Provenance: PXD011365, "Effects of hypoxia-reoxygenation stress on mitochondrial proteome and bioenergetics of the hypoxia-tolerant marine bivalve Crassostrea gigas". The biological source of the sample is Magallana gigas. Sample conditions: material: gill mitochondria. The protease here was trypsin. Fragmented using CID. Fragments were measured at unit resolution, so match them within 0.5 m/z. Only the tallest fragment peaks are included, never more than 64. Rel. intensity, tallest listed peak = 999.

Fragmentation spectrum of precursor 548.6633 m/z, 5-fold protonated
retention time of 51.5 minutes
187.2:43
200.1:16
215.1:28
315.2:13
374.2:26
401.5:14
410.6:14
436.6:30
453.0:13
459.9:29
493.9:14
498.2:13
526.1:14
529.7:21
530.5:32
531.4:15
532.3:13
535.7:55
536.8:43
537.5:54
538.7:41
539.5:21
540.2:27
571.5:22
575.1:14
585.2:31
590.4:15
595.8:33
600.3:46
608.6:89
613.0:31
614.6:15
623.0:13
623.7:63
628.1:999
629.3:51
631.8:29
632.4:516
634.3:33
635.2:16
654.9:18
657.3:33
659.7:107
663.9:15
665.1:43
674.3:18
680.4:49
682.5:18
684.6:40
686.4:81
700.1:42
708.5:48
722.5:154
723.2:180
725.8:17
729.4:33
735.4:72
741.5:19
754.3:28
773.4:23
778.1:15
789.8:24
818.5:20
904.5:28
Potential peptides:
  DVQHYGGTENRDVHNLYGFYVQK (high)
Modifications: none
Precursor mass error: -1.3 ppm
Share of listed intensity explained: 32%
Cleavages seen: 4 of 22
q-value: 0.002
Precursor neutral mass: 2738.280 Da
Marked peaks:
187.2:43 a2
200.1:16 unknown
215.1:28 unknown
315.2:13 unknown
374.2:26 unknown
401.5:14 unknown
410.6:14 unknown
436.6:30 unknown
453.0:13 unknown
459.9:29 unknown
493.9:14 unknown
498.2:13 unknown
526.1:14 unknown
529.7:21 unknown
530.5:32 unknown
531.4:15 unknown
532.3:13 unknown
535.7:55 unknown
536.8:43 unknown
537.5:54 y4
538.7:41 unknown
539.5:21 unknown
540.2:27 unknown
571.5:22 unknown
575.1:14 unknown
585.2:31 unknown
590.4:15 unknown
595.8:33 unknown
600.3:46 unknown
608.6:89 unknown
613.0:31 unknown
614.6:15 unknown
623.0:13 unknown
623.7:63 unknown
628.1:999 y15+++
629.3:51 unknown
631.8:29 unknown
632.4:516 unknown
634.3:33 unknown
635.2:16 unknown
654.9:18 unknown
657.3:33 unknown
659.7:107 unknown
663.9:15 unknown
665.1:43 unknown
674.3:18 unknown
680.4:49 unknown
682.5:18 unknown
684.6:40 unknown
686.4:81 b18+++
700.1:42 unknown
708.5:48 unknown
722.5:154 unknown
723.2:180 unknown
725.8:17 unknown
729.4:33 unknown
735.4:72 unknown
741.5:19 unknown
754.3:28 unknown
773.4:23 unknown
778.1:15 unknown
789.8:24 unknown
818.5:20 unknown
904.5:28 y7